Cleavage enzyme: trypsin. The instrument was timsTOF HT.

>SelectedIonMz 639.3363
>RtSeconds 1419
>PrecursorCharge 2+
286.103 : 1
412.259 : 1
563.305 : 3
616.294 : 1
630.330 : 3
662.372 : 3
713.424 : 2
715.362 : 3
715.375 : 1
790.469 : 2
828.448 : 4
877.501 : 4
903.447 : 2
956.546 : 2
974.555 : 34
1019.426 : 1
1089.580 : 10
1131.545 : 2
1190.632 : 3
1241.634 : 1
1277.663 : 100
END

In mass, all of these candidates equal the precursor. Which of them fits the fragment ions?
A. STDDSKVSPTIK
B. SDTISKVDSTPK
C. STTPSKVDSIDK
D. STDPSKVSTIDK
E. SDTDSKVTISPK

Answer: D

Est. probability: 0.99
Ions assigned: 286.103 b3-H2O; 412.259 int. PSKV; 563.305 y5; 616.294 b6; 630.330 precursor-H2O^2; 662.372 y6; 715.362 b7; 790.469 y7; 877.501 y8; 903.447 b9; 956.546 y9-H2O; 974.555 y9; 1089.580 y10; 1131.545 b11; 1190.632 y11; 1277.663 precursor